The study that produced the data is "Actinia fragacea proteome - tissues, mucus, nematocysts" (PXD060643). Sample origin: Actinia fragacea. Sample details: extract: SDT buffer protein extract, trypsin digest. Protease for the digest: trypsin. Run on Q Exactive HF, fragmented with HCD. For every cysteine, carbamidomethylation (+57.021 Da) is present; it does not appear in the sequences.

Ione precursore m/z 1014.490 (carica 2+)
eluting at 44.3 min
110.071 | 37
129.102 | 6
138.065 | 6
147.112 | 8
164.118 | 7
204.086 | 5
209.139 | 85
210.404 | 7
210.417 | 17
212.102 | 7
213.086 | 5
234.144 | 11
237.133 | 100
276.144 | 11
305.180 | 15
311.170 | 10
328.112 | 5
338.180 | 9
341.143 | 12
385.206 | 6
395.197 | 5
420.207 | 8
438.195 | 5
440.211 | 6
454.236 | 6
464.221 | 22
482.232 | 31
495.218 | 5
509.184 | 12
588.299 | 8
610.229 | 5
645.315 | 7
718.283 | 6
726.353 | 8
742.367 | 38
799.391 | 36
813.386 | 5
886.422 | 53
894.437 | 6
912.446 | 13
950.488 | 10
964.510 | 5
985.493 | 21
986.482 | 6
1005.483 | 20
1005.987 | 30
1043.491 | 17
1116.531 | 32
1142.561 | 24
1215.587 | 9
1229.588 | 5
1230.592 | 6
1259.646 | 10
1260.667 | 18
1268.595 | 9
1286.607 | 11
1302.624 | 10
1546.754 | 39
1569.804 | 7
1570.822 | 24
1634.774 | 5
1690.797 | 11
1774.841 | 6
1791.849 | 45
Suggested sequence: HVTGSPFSVMVSGPGPADASK (confidence 0.99)
Elemental formula: C88H138N24O29S
Calculated mass: 2026.9782 Da
Matched intensity: 81%
Cleavages seen: 17 of 20
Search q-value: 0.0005
From protein: Filamin-A-like (LOC116305872, A0A6P8IWE9)
Position in protein: 2317-2337
Neutral mass: 2026.965 Da
Order not fixed by the main ion series: H1-V2, P6-F7, P16-A17
Assignments:
110.071 → H immonium
129.102 → y1-18
147.112 → y1
209.139 → a2
212.102 → internal-GPG
234.144 → y2
237.133 → b2
305.180 → y3
338.180 → b3
341.143 → internal-GPAD
395.197 → b4
420.207 → y4
438.195 → internal-PGPAD
454.236 → a5
464.221 → b5-18
482.232 → b5
588.299 → y6
645.315 → y7
726.353 → b7
742.367 → y8
799.391 → y9
813.386 → b8
886.422 → y10
894.437 → b9-18
912.446 → b9
985.493 → y11
1005.483 → precursor-18^2
1005.987 → precursor-17^2
1043.491 → b10
1116.531 → y12
1142.561 → b11
1215.587 → y13
1229.588 → b12
1230.592 → b12 iso1
1268.595 → b13-18
1286.607 → b13
1302.624 → y14
1546.754 → y16
1690.797 → y18
1774.841 → y19-17
1791.849 → y19